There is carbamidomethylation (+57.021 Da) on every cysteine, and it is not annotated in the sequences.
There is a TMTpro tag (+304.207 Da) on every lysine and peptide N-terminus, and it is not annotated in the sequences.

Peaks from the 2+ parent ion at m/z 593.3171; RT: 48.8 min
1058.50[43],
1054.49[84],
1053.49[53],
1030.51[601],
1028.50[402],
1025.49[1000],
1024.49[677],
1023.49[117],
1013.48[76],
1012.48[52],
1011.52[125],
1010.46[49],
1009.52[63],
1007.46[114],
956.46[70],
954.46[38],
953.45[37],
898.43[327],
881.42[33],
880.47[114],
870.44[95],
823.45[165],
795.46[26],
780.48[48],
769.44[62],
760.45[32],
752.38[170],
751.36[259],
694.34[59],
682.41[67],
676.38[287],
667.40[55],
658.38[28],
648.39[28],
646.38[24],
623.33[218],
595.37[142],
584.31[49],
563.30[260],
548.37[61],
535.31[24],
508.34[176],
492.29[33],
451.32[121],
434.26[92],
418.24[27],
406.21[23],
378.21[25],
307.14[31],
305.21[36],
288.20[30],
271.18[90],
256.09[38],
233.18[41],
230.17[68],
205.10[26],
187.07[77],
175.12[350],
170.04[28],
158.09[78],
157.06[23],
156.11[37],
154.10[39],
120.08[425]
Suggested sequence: EEMGFLR
Confidence: near certain, 99%
Other candidates: none
Chemical formula: C46[13C]7H85N11[15N]2O15S | Intensity explained: 34% | Bond coverage: 6 of 6 | Measured neutral mass: 1184.620 Da
Labelled peaks: 120.08 [F immonium]; 175.12 [y1]; 898.43 [b5]; 563.30 [b2]; 751.36 [b4]; 623.33 [y5]; 752.38 [y6]; 1011.52 [b6]; 870.44 [a5]; 434.26 [b1]; 271.18 [y2-17]; 158.09 [y1-17]; 694.34 [b3]; 584.31 [prec-18^2]; 305.21 [whole tag]; 492.29 [y4]; 288.20 [y2]; 418.24 [y3-17]; 535.31 [a2]

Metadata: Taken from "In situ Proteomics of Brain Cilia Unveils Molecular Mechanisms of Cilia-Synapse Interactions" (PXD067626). The sample was sourced from Mus musculus. The sample: extract: streptavidin-enriched biotinylated proteins; fraction: fraction 4. Digestion enzyme: trypsin. Method used for fragmentation: HCD.